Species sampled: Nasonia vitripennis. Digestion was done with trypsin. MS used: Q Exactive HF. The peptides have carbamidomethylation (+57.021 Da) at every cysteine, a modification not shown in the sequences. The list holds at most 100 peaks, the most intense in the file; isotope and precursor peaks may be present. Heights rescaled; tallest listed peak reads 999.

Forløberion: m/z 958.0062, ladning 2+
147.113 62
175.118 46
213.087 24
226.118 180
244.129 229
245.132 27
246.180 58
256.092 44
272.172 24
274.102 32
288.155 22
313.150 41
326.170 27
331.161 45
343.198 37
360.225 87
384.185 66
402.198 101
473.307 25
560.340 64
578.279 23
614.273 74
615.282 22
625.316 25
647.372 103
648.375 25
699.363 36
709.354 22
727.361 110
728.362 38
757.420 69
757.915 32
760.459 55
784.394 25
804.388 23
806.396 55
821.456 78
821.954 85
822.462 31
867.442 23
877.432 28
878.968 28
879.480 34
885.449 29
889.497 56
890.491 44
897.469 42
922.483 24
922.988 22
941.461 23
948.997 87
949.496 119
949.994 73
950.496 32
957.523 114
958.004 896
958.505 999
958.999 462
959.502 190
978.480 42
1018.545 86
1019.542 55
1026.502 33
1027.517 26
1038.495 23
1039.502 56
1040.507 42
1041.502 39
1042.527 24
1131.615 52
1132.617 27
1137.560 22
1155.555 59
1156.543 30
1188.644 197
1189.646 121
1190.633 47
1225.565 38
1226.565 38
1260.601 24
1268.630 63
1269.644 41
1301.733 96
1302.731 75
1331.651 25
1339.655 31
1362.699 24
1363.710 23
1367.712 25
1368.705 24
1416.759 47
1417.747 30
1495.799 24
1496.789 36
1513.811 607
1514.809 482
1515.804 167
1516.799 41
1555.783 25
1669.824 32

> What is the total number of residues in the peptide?
Residue count: 18.

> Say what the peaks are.
147.11 y1 +K
246.18 y2 +V
360.23 y3 +N
473.31 y4 +L
560.34 y5 +S
647.37 y6 +S
760.46 y7 +L
889.50 y8 +E
1018.55 y9 +E
1131.62 y10 +L
1188.64 y11 +G
1301.73 y12 +L
1416.76 y13 +D
1513.81 y14 +P
821.46 y15(2+) +K
878.97 y16(2+) +D
922.48 y17(2+) +S
274.10 b3 +ASD
402.20 b4 +K
614.27 b6 +PD
727.36 b7 +L
897.47 b9 +GL
1026.50 b10 +E
1155.56 b11 +E
578.28 b11(2+)
1268.63 b12 +L
1555.78 b15 +SSL
1669.82 b16 +N
343.20 y3-NH3
1495.80 y14-H2O
1496.79 y14-NH3
256.09 b3-H2O
384.19 b4-H2O
709.35 b7-H2O
699.36 a7
949.00 p-H2O(2+)
949.50 p-NH3(2+)
958.00 p(2+)
213.09 int PD
244.13 int DK
288.16 int LSS
313.15 int SDK-H2O
326.17 int PDL
331.16 int SDK
625.32 int PDLGLE
245.13 int DK iso1
615.28 b6 iso1
648.38 y6 iso1
728.36 b7 iso1
821.95 y15(2+) iso1
822.46 y15(2+) iso2
922.99 y17(2+) iso1
949.99 p-NH3(2+) iso1
950.50 p-NH3(2+) iso2
958.51 p(2+) iso1
959.00 p(2+) iso2
959.50 p(2+) iso3
1019.54 y9 iso1
1132.62 y10 iso1
1189.65 y11 iso1
1269.64 b12 iso1
1302.73 y12 iso1
1514.81 y14 iso1
1515.80 y14 iso2
1516.80 y14 iso3

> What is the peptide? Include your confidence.
ASDKPDLGLEELSSLNVK (99%)

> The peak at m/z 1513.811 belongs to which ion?
The signal at m/z 1513.811 corresponds to y14, namely the last 14 residues (PDLGLEELSSLNVK), charge 1+.